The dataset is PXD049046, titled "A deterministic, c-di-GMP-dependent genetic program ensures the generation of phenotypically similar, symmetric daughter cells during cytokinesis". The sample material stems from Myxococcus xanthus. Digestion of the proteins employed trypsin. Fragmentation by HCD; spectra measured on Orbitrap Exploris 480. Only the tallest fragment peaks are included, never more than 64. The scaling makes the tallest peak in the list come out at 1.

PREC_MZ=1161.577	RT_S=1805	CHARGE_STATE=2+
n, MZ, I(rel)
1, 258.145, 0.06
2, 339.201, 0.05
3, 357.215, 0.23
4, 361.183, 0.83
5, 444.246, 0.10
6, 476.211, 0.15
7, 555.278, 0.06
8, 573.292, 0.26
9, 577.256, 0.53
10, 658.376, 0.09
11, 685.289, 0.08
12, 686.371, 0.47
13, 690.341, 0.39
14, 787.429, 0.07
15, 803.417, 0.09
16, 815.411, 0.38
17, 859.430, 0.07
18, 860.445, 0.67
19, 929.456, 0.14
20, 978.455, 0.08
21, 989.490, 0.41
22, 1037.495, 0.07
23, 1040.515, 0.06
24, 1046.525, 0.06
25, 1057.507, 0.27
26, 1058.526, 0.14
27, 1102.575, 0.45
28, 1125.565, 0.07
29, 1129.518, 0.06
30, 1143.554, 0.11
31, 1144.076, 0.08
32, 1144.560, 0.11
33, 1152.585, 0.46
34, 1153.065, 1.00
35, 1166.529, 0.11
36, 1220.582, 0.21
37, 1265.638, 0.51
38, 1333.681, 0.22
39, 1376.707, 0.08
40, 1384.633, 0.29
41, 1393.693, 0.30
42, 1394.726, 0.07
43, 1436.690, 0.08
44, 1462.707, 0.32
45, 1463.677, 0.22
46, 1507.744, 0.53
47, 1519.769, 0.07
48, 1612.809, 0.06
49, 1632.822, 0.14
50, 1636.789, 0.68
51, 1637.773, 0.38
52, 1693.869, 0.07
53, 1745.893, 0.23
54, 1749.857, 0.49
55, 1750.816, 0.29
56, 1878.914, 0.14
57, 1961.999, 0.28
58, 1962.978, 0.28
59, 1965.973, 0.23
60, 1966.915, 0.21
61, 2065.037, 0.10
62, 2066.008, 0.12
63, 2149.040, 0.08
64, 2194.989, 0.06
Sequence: KEVSEIENQYLEGLITDGER
Match probability: 0.99
Mods: none; Chemical formula: C99H160N26O38; Bonds covered: 16 of 19; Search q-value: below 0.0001; Source protein: DNA-directed RNA polymerase subunit beta' (rpoC, Q1D7U2); Location: 647-666; Protein's organism: Myxococcus xanthus; Neutral mass: 2321.139 Da; Residues whose order the peaks leave open: K1-E2, G18-R20
Interpreted peaks: 1153.07 (parent-NH3^2); 361.18 (y(3)); 1636.79 (y(14)); 860.45 (y(8)); 1507.74 (y(13)); 577.26 (y(5)); 1265.64 (y(11)); 1749.86 (y(15)); 686.37 (b(6)); 1152.59 (parent-H2O^2); 1102.58 (y(10)); 989.49 (y(9)); 690.34 (y(6)); 815.41 (b(7)); 1462.71 (b(12)); 1393.69 (y(12)); 1962.00 (b(17)); 1057.51 (b(9)); 573.29 (b(5)); 1965.97 (y(17)); 1745.89 (b(15)); 357.22 (b(3)); 1333.68 (b(11)); 1220.58 (b(10)); 476.21 (y(4)); 1878.91 (y(16)); 929.46 (b(8)); 1632.82 (b(14)); 2065.04 (y(18)); 444.25 (b(4)); 658.38 (a(6)); 803.42 (y(7)); 258.15 (b(2)); 555.28 (b(5)-H2O); 339.20 (b(3)-H2O)